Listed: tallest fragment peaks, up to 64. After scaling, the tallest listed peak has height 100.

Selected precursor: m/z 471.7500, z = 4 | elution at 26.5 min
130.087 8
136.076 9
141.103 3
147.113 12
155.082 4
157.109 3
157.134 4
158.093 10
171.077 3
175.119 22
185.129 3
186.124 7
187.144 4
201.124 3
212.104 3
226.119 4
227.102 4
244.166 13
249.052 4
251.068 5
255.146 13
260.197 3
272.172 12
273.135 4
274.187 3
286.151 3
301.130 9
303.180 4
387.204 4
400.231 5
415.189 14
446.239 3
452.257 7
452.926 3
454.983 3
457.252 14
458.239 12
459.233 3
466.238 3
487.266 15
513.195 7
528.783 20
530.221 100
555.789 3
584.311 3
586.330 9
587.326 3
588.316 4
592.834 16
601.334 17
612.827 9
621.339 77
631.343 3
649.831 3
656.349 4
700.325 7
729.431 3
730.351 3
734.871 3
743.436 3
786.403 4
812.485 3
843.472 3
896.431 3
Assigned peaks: 175.12 = y1 +R, 272.17 = y2 +P, 400.23 = y3 +Q, 487.27 = y4 +S, 586.33 = y5 +V, 786.40 = y7 +AE, 528.78 = y9^2+ +NR, 592.83 = y10^2+ +K, 621.34 = y11^2+ +G, 452.26 = y12^3+ +I, 286.15 = b2 +RE, 415.19 = b3 +E, 530.22 = b4 +D, 700.33 = b6 +IG, 649.83 = b11^2+, 157.11 = y1-18, 158.09 = y1-17, 255.15 = y2-17, 584.31 = y10-17^2+, 612.83 = y11-17^2+, 513.20 = b4-17, 387.20 = a3, 186.12 = internal-GK, 226.12 = internal-QP
Shortlist:
  REEDIGKNRAEVSQPR | 0.99
Modifications: none | Formula: C76H130N28O28 | Calculated mass: 1882.9609 Da | Precursor mass error: +5.3 ppm | Share of listed intensity explained: 66% | Backbone bonds with an ion: 12 of 15 | Source protein: Ubiquitin-like modifier-activating enzyme 1 (UBA1, P22314) | Protein's organism: Homo sapiens | Residues whose order the peaks leave open: R1-E2, N8-R9, A10-E11

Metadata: Biological source: Homo sapiens. Recorded for this sample: material: colon mucosa biopsy (sigmoid); clinical group: ulcerative colitis (non-inflamed tissue); method: nanoLC C18, Q Exactive Plus, positive DDA, label-free. Frag. method: HCD.